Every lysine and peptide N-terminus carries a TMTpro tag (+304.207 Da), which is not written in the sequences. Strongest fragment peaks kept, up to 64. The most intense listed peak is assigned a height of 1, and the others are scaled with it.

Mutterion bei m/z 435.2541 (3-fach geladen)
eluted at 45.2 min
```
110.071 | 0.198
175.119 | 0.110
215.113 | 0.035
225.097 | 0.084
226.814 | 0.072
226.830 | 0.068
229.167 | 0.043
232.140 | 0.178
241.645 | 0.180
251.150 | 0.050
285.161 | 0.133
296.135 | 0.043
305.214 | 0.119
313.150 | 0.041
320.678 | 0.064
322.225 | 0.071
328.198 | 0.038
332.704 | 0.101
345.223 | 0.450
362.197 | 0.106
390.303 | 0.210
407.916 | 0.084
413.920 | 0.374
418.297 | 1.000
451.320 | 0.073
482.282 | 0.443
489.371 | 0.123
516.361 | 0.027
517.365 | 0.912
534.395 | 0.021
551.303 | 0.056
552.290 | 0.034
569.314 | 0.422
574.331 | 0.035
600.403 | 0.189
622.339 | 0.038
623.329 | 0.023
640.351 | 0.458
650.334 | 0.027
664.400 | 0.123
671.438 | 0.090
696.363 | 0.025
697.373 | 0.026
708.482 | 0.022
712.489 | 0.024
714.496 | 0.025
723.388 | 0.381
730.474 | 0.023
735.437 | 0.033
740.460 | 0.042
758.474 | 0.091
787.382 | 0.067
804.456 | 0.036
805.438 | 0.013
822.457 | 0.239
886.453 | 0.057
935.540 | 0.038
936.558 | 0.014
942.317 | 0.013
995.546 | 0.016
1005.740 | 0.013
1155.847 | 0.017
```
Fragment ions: y1 = 175.119; y2 = 232.140; y3 = 345.223; y4 = 482.282; y4^2+ = 241.645; y5 = 569.314; y5^2+ = 285.161; y6 = 640.351; y6^2+ = 320.678; y7 = 787.382; y8 = 886.453; b1 = 418.297; b2 = 517.365; b3 = 664.400; b4 = 735.437; y2-NH3 = 215.113; y3-NH3 = 328.198; y5-H2O = 551.303; y5-NH3 = 552.290; y6-H2O = 622.339; y6-NH3 = 623.329; y7-CH4SO = 723.388; y8-CH4SO = 822.457; b3-CH4SO = 600.403; b4-CH4SO = 671.438; b5-CH4SO = 758.474; b5-H2O = 804.456; a1 = 390.303; a2 = 489.371; p-CH4SO^3+ = 413.920; int SH = 225.097; int HL = 251.150; int ASH = 296.135; imm(H) = 110.071; cleaved tag = 305.214
Candidates, best first:
- LVM[Oxidation]ASHLGR, very likely, 85%
- IVM[Oxidation]ASHLGR, long shot, 10%
I/L variants: identical fragment masses.
Mods: oxidation on M3; Elemental formula: C50[13C]7H99N15[15N]2O15S; Calculated mass: 1302.7403 Da; Bond coverage: 8 of 8; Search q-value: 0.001; From protein: Phosphoglycerate kinase (pgk, P62410); Residues: 59-67; Organism: Bdellovibrio bacteriovorus; Precursor neutral mass: 1302.740 Da; Stretches of unproven order: none

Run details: Proteins were subjected to digestion with trypsin. Instrument used: Orbitrap Fusion Lumos.